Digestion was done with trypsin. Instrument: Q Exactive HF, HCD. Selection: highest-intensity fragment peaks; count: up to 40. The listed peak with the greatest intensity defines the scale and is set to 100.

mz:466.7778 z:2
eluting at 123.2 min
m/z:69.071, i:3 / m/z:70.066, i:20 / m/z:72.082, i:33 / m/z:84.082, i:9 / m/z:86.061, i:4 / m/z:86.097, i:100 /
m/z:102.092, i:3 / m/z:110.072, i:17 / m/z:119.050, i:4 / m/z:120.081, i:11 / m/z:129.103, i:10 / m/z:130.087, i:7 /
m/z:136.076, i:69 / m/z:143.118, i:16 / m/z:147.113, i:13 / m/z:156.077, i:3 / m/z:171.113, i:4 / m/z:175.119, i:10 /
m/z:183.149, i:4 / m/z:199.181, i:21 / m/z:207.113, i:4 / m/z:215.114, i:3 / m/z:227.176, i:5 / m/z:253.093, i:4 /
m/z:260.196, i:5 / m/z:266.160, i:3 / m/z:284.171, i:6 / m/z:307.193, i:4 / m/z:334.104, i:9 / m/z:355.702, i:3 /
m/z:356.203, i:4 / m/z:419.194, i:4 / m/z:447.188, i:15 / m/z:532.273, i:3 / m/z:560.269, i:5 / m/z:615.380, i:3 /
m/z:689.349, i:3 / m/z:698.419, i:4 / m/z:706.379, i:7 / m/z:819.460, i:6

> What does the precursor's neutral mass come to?
Evaluating 2 × (m/z − 1.00728) gives 931.541 Da.

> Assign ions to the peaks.
147.113 → y1
260.196 → y2
819.460 → y7
447.188 → b4
560.269 → b5
129.103 → y1-H2O
130.087 → y1-NH3
419.194 → a4
334.104 → int AM[+15.9949]D
84.082 → imm. K-NH3
86.097 → imm. L/I

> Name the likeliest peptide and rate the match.
IAM[+15.9949]DLILK
Posterior probability: 98%
Not ruled out: none found

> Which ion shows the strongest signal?
Identity of m/z 86.097: imm. L/I - the immonium ion of leucine or isoleucine.